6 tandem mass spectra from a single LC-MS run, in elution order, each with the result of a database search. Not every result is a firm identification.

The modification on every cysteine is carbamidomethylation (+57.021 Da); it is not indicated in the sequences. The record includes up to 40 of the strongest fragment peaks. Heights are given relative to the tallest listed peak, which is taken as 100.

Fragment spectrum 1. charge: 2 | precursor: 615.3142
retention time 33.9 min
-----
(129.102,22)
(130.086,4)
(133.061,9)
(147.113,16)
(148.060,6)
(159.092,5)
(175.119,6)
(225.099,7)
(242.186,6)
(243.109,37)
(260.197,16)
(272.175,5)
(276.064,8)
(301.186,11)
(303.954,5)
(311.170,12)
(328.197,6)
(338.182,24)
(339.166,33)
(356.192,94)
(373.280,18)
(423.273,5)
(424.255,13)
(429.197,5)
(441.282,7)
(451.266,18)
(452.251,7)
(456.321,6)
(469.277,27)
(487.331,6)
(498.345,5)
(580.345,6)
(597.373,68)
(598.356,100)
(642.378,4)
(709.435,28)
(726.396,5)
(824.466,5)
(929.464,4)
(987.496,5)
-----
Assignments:
242.186: b2
456.321: b4
642.378: b6
987.496: b9
Candidates: {"KITIADCGQLE[-18.0106]": "30%"}
Precursor neutral mass: 1228.614 Da

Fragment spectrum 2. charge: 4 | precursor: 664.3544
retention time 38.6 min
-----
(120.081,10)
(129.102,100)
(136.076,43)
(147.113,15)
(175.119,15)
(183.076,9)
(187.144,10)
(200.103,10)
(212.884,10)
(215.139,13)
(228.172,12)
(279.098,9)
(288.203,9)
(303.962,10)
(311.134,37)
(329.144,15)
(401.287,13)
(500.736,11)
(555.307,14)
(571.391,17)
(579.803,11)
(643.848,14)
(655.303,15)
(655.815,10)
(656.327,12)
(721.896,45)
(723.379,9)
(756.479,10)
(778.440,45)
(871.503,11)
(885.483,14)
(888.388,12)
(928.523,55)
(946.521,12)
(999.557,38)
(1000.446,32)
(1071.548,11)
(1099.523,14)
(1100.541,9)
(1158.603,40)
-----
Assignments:
147.113: y1
946.521: y8
1158.603: y10
579.803: y10^2
643.848: y11^2
721.896: y13^2
778.440: y14^2
885.483: y16^2
228.172: b2
500.736: b8^2
1099.523: b9
129.102: y1-H2O
928.523: y8-H2O
279.098: internal YD
136.076: Y immonium
Candidates: {"VKETTYYDVLGVKPN[+0.9840]ATQEELKK": "90%"}
Calculated mass: 2653.3851 Da
Protein's organism: Homo sapiens
Precursor neutral mass: 2653.388 Da

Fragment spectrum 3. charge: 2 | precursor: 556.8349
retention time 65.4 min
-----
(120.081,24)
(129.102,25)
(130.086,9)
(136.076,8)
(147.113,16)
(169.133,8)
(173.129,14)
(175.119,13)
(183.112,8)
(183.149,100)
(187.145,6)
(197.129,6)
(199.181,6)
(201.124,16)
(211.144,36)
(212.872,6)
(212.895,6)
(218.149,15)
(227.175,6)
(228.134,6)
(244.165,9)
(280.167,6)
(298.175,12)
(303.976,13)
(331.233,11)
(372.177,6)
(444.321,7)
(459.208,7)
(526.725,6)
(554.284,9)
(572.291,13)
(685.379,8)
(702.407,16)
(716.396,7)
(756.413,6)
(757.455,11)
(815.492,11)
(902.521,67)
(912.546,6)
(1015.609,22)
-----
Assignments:
147.113: y1
218.149: y2
331.233: y3
444.321: y4
702.407: y6
815.492: y7
902.521: y8
1015.609: y9
211.144: b2
298.175: b3
129.102: y1-H2O
130.086: y1-NH3
201.124: y2-NH3
685.379: y6-NH3
280.167: b3-H2O
183.149: a2
199.181: internal LL-CO
227.175: internal LL
372.177: internal LEE
459.208: internal SLEE
Candidates: {"PLSLEELLAK": "99%"}
Calculated mass: 1111.6489 Da
Protein's organism: Homo sapiens
Precursor neutral mass: 1111.655 Da

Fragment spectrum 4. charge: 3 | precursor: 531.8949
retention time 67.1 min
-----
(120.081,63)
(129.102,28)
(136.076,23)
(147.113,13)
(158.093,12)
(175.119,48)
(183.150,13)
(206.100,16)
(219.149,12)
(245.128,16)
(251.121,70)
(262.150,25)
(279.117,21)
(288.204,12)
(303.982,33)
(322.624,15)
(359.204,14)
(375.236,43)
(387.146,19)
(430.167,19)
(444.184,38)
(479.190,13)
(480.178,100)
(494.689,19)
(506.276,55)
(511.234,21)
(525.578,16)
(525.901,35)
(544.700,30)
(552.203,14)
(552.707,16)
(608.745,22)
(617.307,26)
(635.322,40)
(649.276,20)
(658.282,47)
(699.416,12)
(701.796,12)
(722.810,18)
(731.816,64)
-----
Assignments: -
Candidates: not identified
Precursor neutral mass: 1592.663 Da

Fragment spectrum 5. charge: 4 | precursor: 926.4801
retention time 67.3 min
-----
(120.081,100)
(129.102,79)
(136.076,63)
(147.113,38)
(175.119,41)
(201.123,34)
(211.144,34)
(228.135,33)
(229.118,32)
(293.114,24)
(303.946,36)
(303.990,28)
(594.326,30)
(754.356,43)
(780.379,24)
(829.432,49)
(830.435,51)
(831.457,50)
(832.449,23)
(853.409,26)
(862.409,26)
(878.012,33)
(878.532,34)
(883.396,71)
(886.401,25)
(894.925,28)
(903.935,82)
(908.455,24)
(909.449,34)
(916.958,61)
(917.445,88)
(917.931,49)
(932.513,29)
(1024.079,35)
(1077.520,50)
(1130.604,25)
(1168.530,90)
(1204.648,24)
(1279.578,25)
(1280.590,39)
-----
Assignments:
147.113: y1
594.326: y6
754.356: y7
883.396: y8
1168.530: y11
228.135: b2
878.012: b15^2
1024.079: b17^2
129.102: y1-H2O
120.081: F immonium
136.076: Y immonium
Candidates: {"LNKPFLFDTKPLIVQYEVNFQN[+0.9840]GIECGGAYVK": "85%"}
Calculated mass: 3701.8804 Da
Protein's organism: Homo sapiens
Precursor neutral mass: 3701.891 Da

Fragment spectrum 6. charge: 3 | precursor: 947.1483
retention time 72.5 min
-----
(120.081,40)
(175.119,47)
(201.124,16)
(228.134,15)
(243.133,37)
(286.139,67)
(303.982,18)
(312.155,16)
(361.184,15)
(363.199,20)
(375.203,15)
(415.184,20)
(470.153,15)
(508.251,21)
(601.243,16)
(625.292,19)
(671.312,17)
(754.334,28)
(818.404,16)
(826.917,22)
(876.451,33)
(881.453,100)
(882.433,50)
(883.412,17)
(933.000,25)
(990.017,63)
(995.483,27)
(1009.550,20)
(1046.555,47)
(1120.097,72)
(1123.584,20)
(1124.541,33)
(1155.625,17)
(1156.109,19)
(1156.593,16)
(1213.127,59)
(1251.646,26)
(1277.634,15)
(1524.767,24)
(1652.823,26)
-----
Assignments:
175.119: y1
361.184: y3
508.251: y4
671.312: y5
881.453: y7
1009.550: y8
1123.584: y9
1251.646: y10
1524.767: y12
1652.823: y13
826.917: y13^2
876.451: y14^2
933.000: y15^2
990.017: y16^2
1046.555: y17^2
1120.097: y18^2
1155.625: y19^2
1213.127: y20^2
1277.634: y21^2
286.139: b3
415.184: b4
601.243: b6
818.404: y13-NH3^2
228.134: internal LN
243.133: internal LE
375.203: internal FLN
120.081: F immonium
Candidates: {"GDLEN[+0.9840]AFLNLVQCIQNKPLYFADR": "90%"}
Calculated mass: 2838.4011 Da
Protein's organism: Homo sapiens
Precursor neutral mass: 2838.423 Da

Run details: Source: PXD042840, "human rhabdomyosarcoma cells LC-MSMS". The material is from Homo sapiens. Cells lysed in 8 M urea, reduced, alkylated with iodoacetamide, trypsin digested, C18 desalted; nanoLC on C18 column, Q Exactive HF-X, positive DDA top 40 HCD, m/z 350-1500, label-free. The sample: strain: RD cell line; EV-A71 strain H; material: cells; medium: DMEM with 2% FBS; treatment: EV-A71 infection + Pien Tze Huang; dose: 20 µg/mL Pien Tze Huang; MOI 0.01; time: 24 h. Proteins were proteolysed with trypsin. Fragmentation type: HCD.